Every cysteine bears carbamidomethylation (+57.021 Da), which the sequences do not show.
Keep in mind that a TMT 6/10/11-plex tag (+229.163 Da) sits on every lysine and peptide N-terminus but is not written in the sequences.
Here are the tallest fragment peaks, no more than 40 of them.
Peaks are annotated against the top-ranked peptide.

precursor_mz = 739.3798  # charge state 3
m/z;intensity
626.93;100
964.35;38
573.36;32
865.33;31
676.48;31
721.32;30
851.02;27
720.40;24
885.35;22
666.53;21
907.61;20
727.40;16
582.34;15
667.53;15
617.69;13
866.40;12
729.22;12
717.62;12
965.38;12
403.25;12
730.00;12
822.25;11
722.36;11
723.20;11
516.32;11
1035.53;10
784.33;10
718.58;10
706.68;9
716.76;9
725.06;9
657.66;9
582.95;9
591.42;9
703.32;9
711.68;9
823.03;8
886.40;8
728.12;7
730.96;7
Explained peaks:
403.25  y3
516.32  y4
573.36  y5
865.33  y7
666.53  y12 2+
716.76  y13 2+
784.33  b4
885.35  b5
591.42  b8 2+
626.93  b9 2+
676.48  b10 2+
822.25  b12 2+
851.02  b13 2+
907.61  b14 2+
582.34  y10 2+ or b8-H2O 2+
617.69  y11 2+ or b9-H2O 2+
964.35  y8 or b15 2+
1035.53  y9 or b7-H2O
866.40  y7 M+1
886.40  b5 M+1
Shortlist:
#1 MLYM(+15.99)TPAQAVEYGLIDR (0.50)
#2 M(+15.99)LYMTPAQAVEYGLIDR (0.45)
From protein: Putative ATP-dependent Clp protease proteolytic subunit-like (clpR, Q9L4P4)
Location: 196-212
Organism: Synechococcus elongatus

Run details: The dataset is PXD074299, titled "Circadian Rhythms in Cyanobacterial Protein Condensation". The origin of the sample is Synechococcus elongatus PCC 7942 = FACHB-805. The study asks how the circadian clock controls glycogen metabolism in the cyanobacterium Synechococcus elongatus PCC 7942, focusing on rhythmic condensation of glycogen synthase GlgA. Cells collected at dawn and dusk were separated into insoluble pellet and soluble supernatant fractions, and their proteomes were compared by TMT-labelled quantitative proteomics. Sample conditions: strain: PCC 7942; time: dawn; extract: soluble supernatant fraction. Proteins were digested with trypsin. Spectra were acquired by CID fragmentation; the instrument was Orbitrap Fusion Lumos. Low-resolution MS/MS; allow 0.5 m/z on fragment masses.